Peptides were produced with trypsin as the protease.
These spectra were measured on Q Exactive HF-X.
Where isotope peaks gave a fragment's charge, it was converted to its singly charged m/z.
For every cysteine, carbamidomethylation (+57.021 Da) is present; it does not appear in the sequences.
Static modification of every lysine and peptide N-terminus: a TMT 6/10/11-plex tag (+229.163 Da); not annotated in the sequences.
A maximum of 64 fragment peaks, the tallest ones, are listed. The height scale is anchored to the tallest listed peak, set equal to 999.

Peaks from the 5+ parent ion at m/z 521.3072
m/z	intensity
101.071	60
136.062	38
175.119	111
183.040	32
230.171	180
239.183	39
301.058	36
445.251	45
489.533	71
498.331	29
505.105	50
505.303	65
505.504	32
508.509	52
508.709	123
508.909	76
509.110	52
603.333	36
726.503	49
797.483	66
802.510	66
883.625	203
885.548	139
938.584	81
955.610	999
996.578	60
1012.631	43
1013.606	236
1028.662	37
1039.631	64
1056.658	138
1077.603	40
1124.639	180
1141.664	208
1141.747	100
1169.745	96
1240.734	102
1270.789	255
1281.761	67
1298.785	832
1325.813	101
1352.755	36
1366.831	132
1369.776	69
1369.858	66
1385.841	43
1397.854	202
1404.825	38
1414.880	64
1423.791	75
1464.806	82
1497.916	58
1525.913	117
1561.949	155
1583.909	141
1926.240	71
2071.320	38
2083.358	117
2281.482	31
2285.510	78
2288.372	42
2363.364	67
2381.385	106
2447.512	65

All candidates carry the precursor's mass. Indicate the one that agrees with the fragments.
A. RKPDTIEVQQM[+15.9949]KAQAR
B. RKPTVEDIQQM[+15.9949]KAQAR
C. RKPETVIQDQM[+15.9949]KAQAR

A: RKPDTIEVQQM[+15.9949]KAQAR.

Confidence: 99%
Ions assigned: 101.071 (imm Q) | 175.119 (y1) | 230.171 (cleaved tag) | 445.251 (y4) | 505.303 (internal M[+15.9949]K) | 508.509 (precursor-64(5+)) | 508.709 (precursor-64(5+)+i) | 508.909 (precursor-64(5+)+2i) | 509.110 (precursor-64(5+)+3i) | 603.333 (y8(2+)) | 726.503 (b2-17) | 802.510 (y5) | 885.548 (y6-64) | 938.584 (b4-17) | 955.610 (b4) | 1013.606 (y7-64) | 1028.662 (a5) | 1039.631 (b5-17) | 1056.658 (b5) | 1077.603 (y7) | 1141.664 (y8-64) | 1141.747 (a6) | 1169.745 (b6) | 1240.734 (y9-64) | 1270.789 (a7) | 1281.761 (b7-17) | 1298.785 (b7) | 1369.776 (y10-64) | 1369.858 (a8) | 1397.854 (b8) | 1497.916 (a9) | 1525.913 (b9) | 1583.909 (y12-64)